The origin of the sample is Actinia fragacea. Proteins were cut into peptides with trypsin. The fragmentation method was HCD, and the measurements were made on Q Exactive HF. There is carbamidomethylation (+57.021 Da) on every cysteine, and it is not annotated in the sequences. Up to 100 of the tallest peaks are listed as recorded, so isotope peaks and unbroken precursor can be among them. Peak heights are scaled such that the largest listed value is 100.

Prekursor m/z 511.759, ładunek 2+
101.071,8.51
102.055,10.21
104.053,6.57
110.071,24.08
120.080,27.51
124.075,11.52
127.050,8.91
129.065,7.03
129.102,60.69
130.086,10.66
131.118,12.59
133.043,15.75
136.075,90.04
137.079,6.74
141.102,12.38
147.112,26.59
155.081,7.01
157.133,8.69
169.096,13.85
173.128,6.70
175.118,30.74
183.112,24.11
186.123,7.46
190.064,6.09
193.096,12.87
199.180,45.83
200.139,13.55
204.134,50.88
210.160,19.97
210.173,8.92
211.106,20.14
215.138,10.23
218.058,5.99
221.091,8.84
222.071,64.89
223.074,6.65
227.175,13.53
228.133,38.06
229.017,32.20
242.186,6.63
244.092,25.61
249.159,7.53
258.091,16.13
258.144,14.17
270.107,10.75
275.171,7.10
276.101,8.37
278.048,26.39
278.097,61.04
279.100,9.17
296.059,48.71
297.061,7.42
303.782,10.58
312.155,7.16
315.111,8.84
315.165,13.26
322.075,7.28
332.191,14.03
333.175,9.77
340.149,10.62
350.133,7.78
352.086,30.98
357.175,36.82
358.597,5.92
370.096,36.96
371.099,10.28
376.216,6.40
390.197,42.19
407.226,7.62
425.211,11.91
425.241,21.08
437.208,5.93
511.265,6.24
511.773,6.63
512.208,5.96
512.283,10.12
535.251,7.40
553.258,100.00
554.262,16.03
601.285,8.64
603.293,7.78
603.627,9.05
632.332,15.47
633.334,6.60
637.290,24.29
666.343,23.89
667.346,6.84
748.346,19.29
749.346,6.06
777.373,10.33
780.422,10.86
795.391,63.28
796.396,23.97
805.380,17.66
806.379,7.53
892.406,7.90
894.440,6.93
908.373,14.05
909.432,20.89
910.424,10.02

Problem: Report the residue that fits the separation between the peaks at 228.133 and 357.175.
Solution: Spacing 129.042 -> glutamate (E), residue mass 129.043.

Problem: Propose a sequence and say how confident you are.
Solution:
1) LNEIYGEGK [secure, 99%]

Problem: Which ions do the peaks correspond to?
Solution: 102.055: Imm-E, 129.102: y1-H2O, 130.086: y1-NH3, 136.075: Imm-Y, 137.079: Imm-Y M+1, 147.112: y1, 186.123: y2-H2O, 200.139: a2, 204.134: y2, 211.106: b2-NH3, 228.133: b2, 244.092: int. GEG, 315.165: y3-H2O, 333.175: y3, 340.149: b3-NH3, 350.133: int. YGE, 357.175: b3, 390.197: y4, 535.251: y5-H2O, 553.258: y5, 554.262: y5 M+1, 666.343: y6, 667.346: y6 M+1, 777.373: y7-H2O, 795.391: y7, 796.396: y7 M+1, 892.406: y8-NH3, 909.432: y8

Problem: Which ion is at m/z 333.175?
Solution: m/z 333.175 corresponds to y3, i.e. the last 3 residues (EGK), charge 1+.

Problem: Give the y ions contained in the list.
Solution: y1, y2, y3, y4, y5, y6, y7 and y8.

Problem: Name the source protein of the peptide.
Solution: Aflatoxin B1 aldehyde reductase member 2-like (LOC116305747, A0A6P8J1B3, Actinia tenebrosa), residues 241 to 249.

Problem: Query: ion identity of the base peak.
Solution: The signal at m/z 553.258 corresponds to y5, namely the last 5 residues (YGEGK), charge 1+.